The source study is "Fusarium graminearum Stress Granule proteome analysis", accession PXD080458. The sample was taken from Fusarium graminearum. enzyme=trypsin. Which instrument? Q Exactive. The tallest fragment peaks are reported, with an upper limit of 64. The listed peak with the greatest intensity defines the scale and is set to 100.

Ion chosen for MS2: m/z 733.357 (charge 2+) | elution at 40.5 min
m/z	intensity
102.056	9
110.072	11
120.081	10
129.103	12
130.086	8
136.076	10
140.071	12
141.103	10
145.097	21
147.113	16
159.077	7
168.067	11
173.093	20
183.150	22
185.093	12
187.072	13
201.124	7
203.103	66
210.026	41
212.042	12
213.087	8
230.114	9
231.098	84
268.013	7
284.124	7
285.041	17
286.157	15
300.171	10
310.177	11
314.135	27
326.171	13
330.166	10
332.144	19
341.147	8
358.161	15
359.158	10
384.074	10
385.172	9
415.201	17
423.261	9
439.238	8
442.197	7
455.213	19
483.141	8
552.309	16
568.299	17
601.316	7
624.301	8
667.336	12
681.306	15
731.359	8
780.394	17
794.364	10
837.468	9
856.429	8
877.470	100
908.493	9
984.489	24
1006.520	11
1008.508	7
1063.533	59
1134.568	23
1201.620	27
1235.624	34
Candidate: TETAGEPLDELYK - 99%
Modifications: none
Calculated monoisotopic mass: 1464.6984 Da
Bond coverage: 10 of 12
Neutral mass: 1464.699 Da
Order not fixed by the main ion series: T1-E2, P7-L8
Assignments:
y1: 147.113
y2: 310.177
y3: 423.261
y4: 552.309
y5: 667.336
y7: 877.470
y7++: 439.238
y8: 1006.520
y9: 1063.533
y10: 1134.568
y11: 1235.624
b2: 231.098
b3: 332.144
y1-H2O: 129.103
y1-NH3: 130.086
b2-H2O: 213.087
b3-H2O: 314.135
b4-H2O: 385.172
b5-H2O: 442.197
a2: 203.103
internal TA-CO: 145.097
internal GE-CO: 159.077
internal TA: 173.093
internal GE: 187.072
internal TAG: 230.114
internal GEP: 284.124
internal PLD: 326.171
internal LDE: 358.161
internal ETAG: 359.158
internal EPLD: 455.213
internal PLDEL: 568.299
internal PLDELY: 731.359
imm(E): 102.056
imm(Y): 136.076